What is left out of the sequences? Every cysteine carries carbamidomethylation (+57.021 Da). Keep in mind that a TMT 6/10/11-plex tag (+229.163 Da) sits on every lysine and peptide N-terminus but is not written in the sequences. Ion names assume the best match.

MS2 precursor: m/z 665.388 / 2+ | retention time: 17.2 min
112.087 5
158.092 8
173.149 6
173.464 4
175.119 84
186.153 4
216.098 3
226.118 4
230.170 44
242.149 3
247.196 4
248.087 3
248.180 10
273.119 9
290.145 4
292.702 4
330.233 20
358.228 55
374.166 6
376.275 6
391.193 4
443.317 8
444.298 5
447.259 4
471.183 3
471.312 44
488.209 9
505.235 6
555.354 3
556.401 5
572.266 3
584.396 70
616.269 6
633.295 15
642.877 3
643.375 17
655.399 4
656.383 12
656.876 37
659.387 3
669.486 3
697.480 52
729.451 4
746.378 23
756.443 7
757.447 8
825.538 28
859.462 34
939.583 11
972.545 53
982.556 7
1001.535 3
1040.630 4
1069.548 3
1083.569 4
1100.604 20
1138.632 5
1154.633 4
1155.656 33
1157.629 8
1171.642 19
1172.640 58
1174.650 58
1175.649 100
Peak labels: 175.119 -> y1; 290.145 -> y2; 391.193 -> y3; 505.235 -> y4; 633.295 -> y5; 746.378 -> y6; 859.462 -> y7; 972.545 -> y8; 358.228 -> b1; 471.312 -> b2; 584.396 -> b3; 697.480 -> b4; 825.538 -> b5; 939.583 -> b6; 1040.630 -> b7; 1155.656 -> b8; 158.092 -> y1-NH3; 273.119 -> y2-NH3; 374.166 -> y3-NH3; 488.209 -> y4-NH3; 616.269 -> y5-NH3; 1138.632 -> b8-NH3; 330.233 -> a1; 443.317 -> a2; 556.401 -> a3; 669.486 -> a4; 656.383 -> p-H2O(2+); 656.876 -> p-NH3(2+); 216.098 -> int(NT); 242.149 -> int(IQ); 112.087 -> imm. R-NH3; 230.170 -> cleaved tag
Best hit: QLLIQNTDR
Chance of being right: 99%
Also possible: none in contention
Modifications: only the fixed ones | Matched intensity: 64% | Cleavages seen: 8 of 8 | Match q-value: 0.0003 | Protein: Glutathione S-transferase kappa (CTHT_0002970, G0RZH4) | Location: 165-173

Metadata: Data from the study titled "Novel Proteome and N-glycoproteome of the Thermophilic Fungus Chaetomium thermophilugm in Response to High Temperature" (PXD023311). The biological material was derived from Thermochaetoides thermophila. Recorded for this sample: strain: CGMCC 3.17990; material: mycelium; medium: CCM medium; time: 3 days growth; temperature: 30, 50 and 55 °C mixed in one TMT set; fraction: 11. Proteins were proteolysed with trypsin. Mass spectrometer Q Exactive Plus, fragmentation HCD.